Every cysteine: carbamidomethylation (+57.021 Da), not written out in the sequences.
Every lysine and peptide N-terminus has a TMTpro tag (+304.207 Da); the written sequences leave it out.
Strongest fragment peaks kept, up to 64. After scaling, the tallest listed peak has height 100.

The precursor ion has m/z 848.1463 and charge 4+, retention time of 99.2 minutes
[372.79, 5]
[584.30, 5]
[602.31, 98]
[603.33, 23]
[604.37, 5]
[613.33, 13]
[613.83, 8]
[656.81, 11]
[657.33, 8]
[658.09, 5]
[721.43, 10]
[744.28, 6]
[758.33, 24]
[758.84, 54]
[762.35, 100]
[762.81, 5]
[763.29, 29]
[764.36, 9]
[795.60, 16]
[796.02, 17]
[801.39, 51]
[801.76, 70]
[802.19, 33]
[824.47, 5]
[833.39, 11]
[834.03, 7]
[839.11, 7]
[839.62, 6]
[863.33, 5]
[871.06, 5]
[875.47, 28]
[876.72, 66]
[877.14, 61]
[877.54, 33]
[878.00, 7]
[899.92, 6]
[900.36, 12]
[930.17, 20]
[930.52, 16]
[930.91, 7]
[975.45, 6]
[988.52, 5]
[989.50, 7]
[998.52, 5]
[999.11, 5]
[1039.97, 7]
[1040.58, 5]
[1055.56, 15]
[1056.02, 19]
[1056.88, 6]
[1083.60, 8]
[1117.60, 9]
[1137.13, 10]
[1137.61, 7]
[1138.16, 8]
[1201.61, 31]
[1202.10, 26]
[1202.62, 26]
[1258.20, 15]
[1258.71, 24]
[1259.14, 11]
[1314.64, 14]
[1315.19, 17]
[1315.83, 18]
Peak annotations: 602.31: y5, 762.35: y6 +C, 875.47: y7 +L, 988.52: y8 +L, 1117.60: y9 +E, 833.39: y13^2, 721.43: b4, 998.52: b15^2, 1055.56: b16^2 +N, 1137.13: b17^2 +Y, 1201.61: b18^2 +E, 1258.20: b19^2 +L, 1314.64: b20^2 +L, 584.30: y5-H2O, 744.28: y6-H2O, 824.47: y13-H2O^2, 989.50: b15-H2O^2, 603.33: y5 isotope
Likeliest peptide: ESTVFEDLSDPAERDNYELLCPDNTR
Chance of being right: 90%
Chemical formula: C137[13C]7H222N36[15N]2O54S
Error: -3.8 ppm
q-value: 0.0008
Observed mass: 3388.556 Da
Order taken from the database: E1-V4, F5-E13, R14-D15, P22-R26

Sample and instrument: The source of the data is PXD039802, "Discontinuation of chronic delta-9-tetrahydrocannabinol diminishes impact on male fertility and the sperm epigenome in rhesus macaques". Sample source (organism): Macaca mulatta. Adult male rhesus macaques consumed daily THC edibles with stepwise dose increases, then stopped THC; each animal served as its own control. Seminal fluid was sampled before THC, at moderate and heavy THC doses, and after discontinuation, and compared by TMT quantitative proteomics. Sample conditions: run type: fraction series; material: seminal fluid; mixed conditions: pre-THC, moderate THC, heavy THC and post-discontinuation samples plus pooled reference. Digested with trypsin. These spectra were measured on Orbitrap Fusion. Low-resolution MS/MS; allow 0.5 m/z on fragment masses.